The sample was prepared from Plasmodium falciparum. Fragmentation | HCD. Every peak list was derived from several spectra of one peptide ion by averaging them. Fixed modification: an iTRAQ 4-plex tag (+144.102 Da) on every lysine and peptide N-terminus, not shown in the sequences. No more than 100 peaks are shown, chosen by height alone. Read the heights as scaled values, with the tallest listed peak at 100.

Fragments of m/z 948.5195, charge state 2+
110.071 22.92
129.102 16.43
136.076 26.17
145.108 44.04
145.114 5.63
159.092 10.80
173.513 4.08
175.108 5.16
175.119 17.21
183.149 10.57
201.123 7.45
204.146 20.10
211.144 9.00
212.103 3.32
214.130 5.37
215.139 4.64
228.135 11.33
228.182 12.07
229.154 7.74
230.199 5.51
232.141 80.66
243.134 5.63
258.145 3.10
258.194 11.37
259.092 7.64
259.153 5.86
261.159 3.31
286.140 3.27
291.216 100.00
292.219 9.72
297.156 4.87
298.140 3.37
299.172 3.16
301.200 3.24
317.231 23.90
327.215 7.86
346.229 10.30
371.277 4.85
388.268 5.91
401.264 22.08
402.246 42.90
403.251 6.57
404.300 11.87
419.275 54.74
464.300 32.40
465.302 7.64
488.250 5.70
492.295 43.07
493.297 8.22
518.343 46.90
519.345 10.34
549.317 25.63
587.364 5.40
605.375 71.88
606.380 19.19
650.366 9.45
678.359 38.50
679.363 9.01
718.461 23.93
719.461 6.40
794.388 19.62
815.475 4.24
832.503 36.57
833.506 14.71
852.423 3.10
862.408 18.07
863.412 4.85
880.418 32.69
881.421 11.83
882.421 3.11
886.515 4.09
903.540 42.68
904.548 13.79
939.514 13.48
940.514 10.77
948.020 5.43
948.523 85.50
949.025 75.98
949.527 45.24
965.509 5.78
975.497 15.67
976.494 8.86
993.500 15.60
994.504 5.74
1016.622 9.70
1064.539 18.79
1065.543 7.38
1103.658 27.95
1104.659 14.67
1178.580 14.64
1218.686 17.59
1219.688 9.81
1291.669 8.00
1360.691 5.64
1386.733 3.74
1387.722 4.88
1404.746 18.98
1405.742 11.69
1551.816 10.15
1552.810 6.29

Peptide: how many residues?
Its length is 15 residues.

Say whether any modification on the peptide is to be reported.
No, nothing to report.

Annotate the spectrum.
y(1) +K = 291.216; y(2) +Q = 419.275; y(3) +V = 518.343; y(4) +S = 605.375; y(5) +L = 718.461; y(6) +N = 832.503; y(7) +A = 903.540; y(8) +L = 1016.622; y(9) +S = 1103.658; y(10) +D = 1218.686; y(12) +GE = 1404.746; y(13) +F = 1551.816; b(1) +S = 232.141; b(3) +IF = 492.295; b(4) +G = 549.317; b(5) +E = 678.359; b(7) +DS = 880.418; b(8) +L = 993.500; b(9) +A = 1064.539; b(10) +N = 1178.580; b(11) +L = 1291.669; y(2)-H2O = 401.264; y(2)-NH3 = 402.246; y(4)-H2O = 587.364; y(6)-NH3 = 815.475; y(7)-NH3 = 886.515; y(12)-H2O = 1386.733; y(12)-NH3 = 1387.722; b(2)-H2O = 327.215; b(7)-H2O = 862.408; b(8)-H2O = 975.497; b(12)-H2O = 1360.691; a(1) = 204.146; a(2) = 317.231; a(3) = 464.300; a(5) = 650.366; a(7) = 852.423; a(8) = 965.509; prec-H2O^2 = 939.514; prec^2 = 948.523; int. SL = 201.123; int. NL = 228.135; int. IF = 261.159; int. LAN = 299.172; cleaved tag = 145.108; y(1) 13C = 292.219; y(2)-NH3 13C = 403.251; a(3) 13C = 465.302; b(3) 13C = 493.297; y(3) 13C = 519.345; y(4) 13C = 606.380; b(5) 13C = 679.363; y(5) 13C = 719.461; y(6) 13C = 833.506; b(7)-H2O 13C = 863.412; b(7) 13C = 881.421; b(7) 13C2 = 882.421; y(7) 13C = 904.548; prec^2 13C = 949.025; prec^2 13C2 = 949.527; b(8)-H2O 13C = 976.494; b(8) 13C = 994.504; b(9) 13C = 1065.543; y(9) 13C = 1104.659; y(10) 13C = 1219.688; y(12) 13C = 1405.742; y(13) 13C = 1552.810

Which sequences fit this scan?
1. SIFGEDSLANLSVQK - 99%

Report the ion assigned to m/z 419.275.
The peak at m/z 419.275 is the ion y(2), which here means the last 2 residues (QK), charge 1+.